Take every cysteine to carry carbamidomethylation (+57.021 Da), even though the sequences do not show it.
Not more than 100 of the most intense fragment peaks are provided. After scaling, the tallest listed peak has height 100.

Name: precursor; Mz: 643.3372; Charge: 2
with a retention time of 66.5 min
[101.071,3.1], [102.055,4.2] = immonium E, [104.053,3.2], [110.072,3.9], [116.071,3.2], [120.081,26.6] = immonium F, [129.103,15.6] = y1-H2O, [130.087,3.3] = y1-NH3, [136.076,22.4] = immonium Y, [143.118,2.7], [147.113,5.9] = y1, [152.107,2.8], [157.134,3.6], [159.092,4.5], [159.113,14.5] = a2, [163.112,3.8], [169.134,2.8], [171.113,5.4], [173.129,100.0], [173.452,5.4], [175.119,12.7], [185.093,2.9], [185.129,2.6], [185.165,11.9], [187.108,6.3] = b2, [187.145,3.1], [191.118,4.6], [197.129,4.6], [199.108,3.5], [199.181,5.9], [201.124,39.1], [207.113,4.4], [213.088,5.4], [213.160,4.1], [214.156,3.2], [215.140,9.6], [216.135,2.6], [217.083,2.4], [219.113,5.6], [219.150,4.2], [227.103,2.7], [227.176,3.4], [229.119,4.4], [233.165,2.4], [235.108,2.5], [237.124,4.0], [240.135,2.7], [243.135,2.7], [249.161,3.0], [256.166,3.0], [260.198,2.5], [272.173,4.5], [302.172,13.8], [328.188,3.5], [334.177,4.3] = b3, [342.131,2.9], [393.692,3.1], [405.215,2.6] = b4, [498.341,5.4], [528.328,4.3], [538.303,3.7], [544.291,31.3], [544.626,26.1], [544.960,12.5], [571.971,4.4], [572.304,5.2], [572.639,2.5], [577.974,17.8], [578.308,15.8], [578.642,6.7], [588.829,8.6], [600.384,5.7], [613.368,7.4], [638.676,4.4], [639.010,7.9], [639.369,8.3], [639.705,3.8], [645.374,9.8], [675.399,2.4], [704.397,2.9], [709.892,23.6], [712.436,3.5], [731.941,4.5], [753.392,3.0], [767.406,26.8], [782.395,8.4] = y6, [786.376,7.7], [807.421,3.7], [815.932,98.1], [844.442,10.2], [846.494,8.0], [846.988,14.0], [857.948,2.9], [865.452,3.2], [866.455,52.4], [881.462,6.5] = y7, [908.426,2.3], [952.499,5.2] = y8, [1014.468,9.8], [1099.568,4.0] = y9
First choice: SVFAVYTELEK
Confidence: 65%
Next best: another sequence or form - 35%

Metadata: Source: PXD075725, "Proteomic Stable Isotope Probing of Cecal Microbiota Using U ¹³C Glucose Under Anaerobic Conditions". Recorded for this sample: organism: mouse cecal microbiota; treatment: 100% U-13C glucose labelling; medium: deoxygenated M9 medium with 0.3 g/L sodium thioglycolate; setting: anaerobic incubation. Digestion protease: trypsin. Spectra were recorded on Orbitrap Fusion Lumos using HCD fragmentation.